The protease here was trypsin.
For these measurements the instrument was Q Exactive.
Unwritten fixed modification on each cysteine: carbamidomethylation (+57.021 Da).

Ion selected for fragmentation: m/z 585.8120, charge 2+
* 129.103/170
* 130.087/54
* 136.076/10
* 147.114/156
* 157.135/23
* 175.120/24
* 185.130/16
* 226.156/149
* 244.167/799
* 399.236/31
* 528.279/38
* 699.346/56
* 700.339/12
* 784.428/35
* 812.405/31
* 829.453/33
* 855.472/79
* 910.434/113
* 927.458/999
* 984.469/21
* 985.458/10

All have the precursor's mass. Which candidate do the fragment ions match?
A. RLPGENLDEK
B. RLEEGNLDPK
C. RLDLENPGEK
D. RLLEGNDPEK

RLEEGNLDPK, labeled B. Looking at matched b and y ions, we get 1 for A, 6 for B, 1 for C and 1 for D.

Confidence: very high
Labelled peaks: 147.114 [y1 +K]; 244.167 [y2 +P]; 399.236 [b3 +RLE]; 528.279 [b4 +E]; 699.346 [b6 +GN]; 927.458 [b8 +LD]; 129.103 [y1-H2O]; 130.087 [y1-NH3]; 226.156 [y2-H2O]; 910.434 [b8-NH3]